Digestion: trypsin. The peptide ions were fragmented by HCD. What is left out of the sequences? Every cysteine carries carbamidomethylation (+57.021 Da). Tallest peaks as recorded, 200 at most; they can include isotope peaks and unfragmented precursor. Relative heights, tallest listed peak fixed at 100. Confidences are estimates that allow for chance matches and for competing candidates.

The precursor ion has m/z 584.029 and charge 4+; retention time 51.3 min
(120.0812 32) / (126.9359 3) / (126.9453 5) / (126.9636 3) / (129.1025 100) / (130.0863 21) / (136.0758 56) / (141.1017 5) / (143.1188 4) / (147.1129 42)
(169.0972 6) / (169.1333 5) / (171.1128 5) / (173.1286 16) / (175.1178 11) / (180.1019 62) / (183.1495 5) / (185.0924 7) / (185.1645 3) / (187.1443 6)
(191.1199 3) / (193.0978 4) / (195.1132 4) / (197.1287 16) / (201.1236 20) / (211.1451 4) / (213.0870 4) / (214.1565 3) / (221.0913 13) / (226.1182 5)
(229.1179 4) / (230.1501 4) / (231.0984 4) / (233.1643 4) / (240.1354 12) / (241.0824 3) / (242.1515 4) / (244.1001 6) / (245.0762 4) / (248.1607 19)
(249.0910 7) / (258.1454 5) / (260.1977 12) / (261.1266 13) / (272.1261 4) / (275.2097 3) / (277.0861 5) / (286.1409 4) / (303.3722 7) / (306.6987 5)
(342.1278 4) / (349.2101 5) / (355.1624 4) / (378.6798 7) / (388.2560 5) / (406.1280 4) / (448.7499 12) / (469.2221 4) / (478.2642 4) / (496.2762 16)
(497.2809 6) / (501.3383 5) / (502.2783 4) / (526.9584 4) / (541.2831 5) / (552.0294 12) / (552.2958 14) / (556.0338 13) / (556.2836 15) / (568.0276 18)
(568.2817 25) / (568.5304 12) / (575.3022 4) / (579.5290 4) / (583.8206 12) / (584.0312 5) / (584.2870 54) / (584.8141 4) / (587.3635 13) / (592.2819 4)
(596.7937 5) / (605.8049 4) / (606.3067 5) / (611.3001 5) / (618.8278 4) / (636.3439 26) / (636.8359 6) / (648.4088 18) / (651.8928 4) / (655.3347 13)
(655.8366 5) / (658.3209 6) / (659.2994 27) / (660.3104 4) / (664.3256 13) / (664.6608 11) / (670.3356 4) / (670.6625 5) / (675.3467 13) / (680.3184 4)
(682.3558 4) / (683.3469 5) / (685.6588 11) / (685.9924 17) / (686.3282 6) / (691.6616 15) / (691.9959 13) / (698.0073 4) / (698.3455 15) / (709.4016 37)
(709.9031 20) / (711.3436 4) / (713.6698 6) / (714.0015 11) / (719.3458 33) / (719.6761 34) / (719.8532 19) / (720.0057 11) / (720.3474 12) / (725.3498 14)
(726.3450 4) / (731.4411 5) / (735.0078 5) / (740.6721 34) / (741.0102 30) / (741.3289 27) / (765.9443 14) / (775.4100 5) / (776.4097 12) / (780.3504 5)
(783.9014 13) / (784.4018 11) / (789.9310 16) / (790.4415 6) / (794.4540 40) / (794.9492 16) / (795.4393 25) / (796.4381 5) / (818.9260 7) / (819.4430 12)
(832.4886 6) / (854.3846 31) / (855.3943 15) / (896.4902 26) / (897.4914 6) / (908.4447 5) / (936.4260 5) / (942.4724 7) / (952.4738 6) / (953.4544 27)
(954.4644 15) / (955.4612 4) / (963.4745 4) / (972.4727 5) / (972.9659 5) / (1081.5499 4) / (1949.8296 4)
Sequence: IM(ox)EETM(ox)KEVEKVENDFTTK, probability 0.99
Chemical formula: C98H161N23O38S2; Bonds covered: 15 of 18; Observed mass: 2332.087 Da
Peak identities: 120.0812 Imm-F, 129.1025 y1-H2O, 130.0863 y1-NH3, 147.1129 y1, 197.1287 b2-CH4SO, 230.1501 y2-H2O, 248.1607 y2, 261.1266 b2, 349.2101 y3, 406.1280 int. M(ox)EE, 478.2642 y4-H2O, 496.2762 y4, 497.2809 y4 13C, 541.2831 y9 2+, 568.0276 precursor-CH4SO 4+, 568.2817 precursor-CH4SO 4+ 13C, 568.5304 precursor-CH4SO 4+ 13C2, 579.5290 precursor-H2O 4+, 584.0312 precursor 4+, 596.7937 y10-H2O 2+, 605.8049 y10 2+, 606.3067 y10 2+ 13C, 611.3001 y5, 655.3347 y11 2+, 655.8366 y11 2+ 13C, 691.6616 y17 3+, 691.9959 y17 3+ 13C, 711.3436 y12-NH3 2+, 725.3498 y6, 740.6721 y18 3+, 741.0102 y18 3+ 13C, 783.9014 y13 2+, 784.4018 y13 2+ 13C, 854.3846 y7, 855.3943 y7 13C, 936.4260 y8-NH3, 953.4544 y8, 954.4644 y8 13C, 955.4612 y8 13C2, 963.4745 y16-H2O 2+, 972.4727 y16 2+, 972.9659 y16 2+ 13C, 1081.5499 y9